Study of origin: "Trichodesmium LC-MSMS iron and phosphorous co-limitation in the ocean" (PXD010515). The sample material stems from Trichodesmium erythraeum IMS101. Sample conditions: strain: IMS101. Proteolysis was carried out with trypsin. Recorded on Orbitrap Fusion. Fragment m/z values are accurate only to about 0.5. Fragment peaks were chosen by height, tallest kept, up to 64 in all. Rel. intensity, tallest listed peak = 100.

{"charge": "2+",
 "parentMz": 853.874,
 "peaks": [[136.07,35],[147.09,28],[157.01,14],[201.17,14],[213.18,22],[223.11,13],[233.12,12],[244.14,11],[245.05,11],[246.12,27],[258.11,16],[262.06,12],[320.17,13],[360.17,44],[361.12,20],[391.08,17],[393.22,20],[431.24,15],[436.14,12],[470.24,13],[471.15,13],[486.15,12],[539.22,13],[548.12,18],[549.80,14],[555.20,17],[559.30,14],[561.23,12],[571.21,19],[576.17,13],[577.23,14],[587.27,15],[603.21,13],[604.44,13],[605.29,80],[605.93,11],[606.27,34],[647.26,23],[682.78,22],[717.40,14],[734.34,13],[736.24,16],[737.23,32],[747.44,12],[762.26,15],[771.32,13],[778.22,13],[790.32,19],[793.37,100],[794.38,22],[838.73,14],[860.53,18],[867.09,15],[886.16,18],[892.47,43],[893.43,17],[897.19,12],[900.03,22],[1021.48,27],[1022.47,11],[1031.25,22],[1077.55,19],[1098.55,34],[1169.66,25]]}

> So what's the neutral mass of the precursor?
Neutral mass: 1705.733 Da; formula: (m/z − 1.00728) × 2.

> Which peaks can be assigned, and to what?
147.09 -> y1, 223.11 -> a2, 233.12 -> b2-H2O, 246.12 -> y2, 320.17 -> b3-H2O, 393.22 -> y3, 539.22 -> b5, 587.27 -> y5-H2O, 605.29 -> y5, 736.24 -> y6, 793.37 -> y7, 794.38 -> y7 isotope, 892.47 -> y8, 893.43 -> y8 isotope, 1021.48 -> y9, 1022.47 -> y9 isotope

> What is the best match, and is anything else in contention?
* YSSSNM[+15.9949]EVGMPDFVK (0.99)